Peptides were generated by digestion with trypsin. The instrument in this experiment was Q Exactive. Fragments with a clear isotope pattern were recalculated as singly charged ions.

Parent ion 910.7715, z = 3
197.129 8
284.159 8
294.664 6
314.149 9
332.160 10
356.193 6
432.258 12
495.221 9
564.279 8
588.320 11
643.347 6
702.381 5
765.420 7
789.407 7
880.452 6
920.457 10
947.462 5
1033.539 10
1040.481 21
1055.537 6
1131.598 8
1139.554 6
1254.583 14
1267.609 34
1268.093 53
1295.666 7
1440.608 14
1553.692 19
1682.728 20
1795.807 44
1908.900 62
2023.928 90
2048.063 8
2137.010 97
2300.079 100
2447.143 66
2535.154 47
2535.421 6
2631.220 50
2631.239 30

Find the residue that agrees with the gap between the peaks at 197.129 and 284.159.
The residue mass of serine (S) is 87.032, which matches the gap of 87.030.

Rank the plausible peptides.
1. VPSFYLDILEIGNYWGC(+57.02)DEGARR - 99%

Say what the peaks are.
ion	m/z
y5	588.320
y5 2+	294.664
y12	1440.608
y13	1553.692
y14	1682.728
y15	1795.807
y16	1908.900
y17	2023.928
y18	2137.010
y19	2300.079
y20	2447.143
y22	2631.239
b2	197.129
b3	284.159
int(PSF-H2O)	314.149
int(PSF)	332.160
int(PSFY)	495.221

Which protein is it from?
Alanine--glyoxylate aminotransferase (NEMVEDRAFT_v1g112567, A7SBV0), residues 236 to 258.

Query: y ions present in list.
y5, y12, y13, y14, y15, y16, y17, y18, y19, y20 and y22.

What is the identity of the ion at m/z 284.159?
What appears at m/z 284.159 is b3, namely the first 3 residues (VPS), charge 1+.

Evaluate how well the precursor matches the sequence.
A theoretical m/z of 910.7709 puts the error at +0.7 ppm.